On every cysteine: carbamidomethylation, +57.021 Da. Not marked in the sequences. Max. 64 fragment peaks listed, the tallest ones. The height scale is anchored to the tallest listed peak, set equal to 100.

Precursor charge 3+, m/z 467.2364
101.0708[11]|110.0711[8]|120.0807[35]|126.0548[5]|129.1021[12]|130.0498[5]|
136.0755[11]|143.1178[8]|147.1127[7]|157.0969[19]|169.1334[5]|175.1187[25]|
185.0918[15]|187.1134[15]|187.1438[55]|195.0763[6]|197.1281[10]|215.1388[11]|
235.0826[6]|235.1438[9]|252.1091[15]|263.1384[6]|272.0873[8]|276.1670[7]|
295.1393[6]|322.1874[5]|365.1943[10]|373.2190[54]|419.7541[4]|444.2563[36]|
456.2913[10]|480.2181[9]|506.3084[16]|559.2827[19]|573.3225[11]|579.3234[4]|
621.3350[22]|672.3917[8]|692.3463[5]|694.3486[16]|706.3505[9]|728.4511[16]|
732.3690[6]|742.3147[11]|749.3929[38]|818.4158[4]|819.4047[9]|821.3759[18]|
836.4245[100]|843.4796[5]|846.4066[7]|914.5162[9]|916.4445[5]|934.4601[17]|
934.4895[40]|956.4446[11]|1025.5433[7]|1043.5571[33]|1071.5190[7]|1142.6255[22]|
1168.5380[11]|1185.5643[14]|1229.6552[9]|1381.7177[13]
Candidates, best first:
#1 TINHLDFDAPTR 99%
Mods: none
Elemental formula: C61H94N18O20
Calculated monoisotopic mass: 1398.6892 Da
Bonds covered: 10 of 11
Observed mass: 1398.687 Da
Order not shown by the fragments: T1-I2
Annotation:
110.0711: imm(H)
120.0807: imm(F)
175.1187: y1+
187.1134: y3++
187.1438: a2+
197.1281: b2-H2O+
215.1388: b2+
276.1670: y2+
365.1943: internal INH
373.2190: y3+
444.2563: y4+
480.2181: internal NHLD
559.2827: y5+
579.3234: b5+
694.3486: b6+
706.3505: y6+
821.3759: y7+
916.4445: y8-H2O+
934.4601: y8+
956.4446: b8+
1071.5190: y9+
1168.5380: y10-NH3+
1185.5643: y10+

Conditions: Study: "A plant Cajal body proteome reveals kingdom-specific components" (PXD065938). Sample organism: Nicotiana benthamiana. Digested with trypsin. The peak lists were processed by MaxQuant, which moves fragments of known charge to their 1+ m/z.